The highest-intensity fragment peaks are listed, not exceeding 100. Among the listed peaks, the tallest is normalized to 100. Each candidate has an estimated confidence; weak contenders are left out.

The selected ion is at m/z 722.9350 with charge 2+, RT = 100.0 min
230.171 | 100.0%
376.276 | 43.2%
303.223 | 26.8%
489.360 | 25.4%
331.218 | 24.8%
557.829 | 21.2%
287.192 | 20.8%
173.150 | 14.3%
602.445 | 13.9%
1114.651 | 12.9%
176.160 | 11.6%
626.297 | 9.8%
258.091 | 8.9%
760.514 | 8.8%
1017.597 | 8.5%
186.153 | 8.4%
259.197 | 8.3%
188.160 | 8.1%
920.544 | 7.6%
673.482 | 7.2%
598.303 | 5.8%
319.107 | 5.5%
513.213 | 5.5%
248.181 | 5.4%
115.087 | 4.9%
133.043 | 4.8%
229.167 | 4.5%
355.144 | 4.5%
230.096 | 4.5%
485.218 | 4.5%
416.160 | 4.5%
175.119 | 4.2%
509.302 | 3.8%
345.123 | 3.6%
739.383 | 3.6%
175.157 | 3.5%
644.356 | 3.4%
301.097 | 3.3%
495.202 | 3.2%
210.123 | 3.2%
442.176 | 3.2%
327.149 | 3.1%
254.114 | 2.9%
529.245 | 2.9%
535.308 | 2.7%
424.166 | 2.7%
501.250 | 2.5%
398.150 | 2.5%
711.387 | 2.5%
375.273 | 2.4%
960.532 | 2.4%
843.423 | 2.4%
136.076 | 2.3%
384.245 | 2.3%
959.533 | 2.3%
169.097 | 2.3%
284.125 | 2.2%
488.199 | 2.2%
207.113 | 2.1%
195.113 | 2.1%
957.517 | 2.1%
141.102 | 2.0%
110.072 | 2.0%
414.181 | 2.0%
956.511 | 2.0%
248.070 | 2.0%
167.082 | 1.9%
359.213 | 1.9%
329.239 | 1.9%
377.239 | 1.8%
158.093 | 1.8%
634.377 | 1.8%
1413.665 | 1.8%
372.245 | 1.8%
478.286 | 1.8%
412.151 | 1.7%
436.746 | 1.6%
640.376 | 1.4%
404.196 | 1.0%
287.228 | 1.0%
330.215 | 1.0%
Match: [TMT6plex]-TPPC[Carbamidomethyl]SALIK[TMT6plex], probability 0.99
Modified residues: a TMT 6/10/11-plex tag on the N-terminus, carbamidomethylation on C4 and a TMT 6/10/11-plex tag on K9
Precursor mass error: +2.0 ppm
Matched intensity: 64%
Backbone bonds with an ion: 8 of 8
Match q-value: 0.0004
Protein: 50S ribosomal protein L11, chloroplastic (EHUX00137_LOCUS15802, R1FXR7)
Organism: Emiliania huxleyi
Measured neutral mass: 1443.855 Da
Stretches of unproven order: none
Assignments: [(376.28, "y1"), (489.36, "y2"), (602.45, "y3"), (673.48, "y4"), (760.51, "y5"), (920.54, "y6"), (1017.60, "y7"), (509.30, "y7^2+"), (1114.65, "y8"), (557.83, "y8^2+"), (331.22, "b1"), (843.42, "b6"), (956.51, "b7"), (372.25, "y5-17^2+"), (303.22, "a1"), (301.10, "int C[Carbamidomethyl]SA-18"), (319.11, "int C[Carbamidomethyl]SA"), (345.12, "int PC[Carbamidomethyl]S"), (355.14, "int PPC[Carbamidomethyl]"), (416.16, "int PC[Carbamidomethyl]SA"), (442.18, "int PPC[Carbamidomethyl]S"), (513.21, "int PPC[Carbamidomethyl]SA"), (529.25, "int PC[Carbamidomethyl]SAL"), (626.30, "int PPC[Carbamidomethyl]SAL"), (133.04, "imm(C(cam))"), (230.17, "tag ion"), (957.52, "b7 isotope")]

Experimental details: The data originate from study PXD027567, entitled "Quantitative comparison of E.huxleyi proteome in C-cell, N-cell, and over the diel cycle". Organism of origin: Emiliania huxleyi. Digestion was done with trypsin. Instrument used: Q Exactive HF. Fragmentation used: HCD.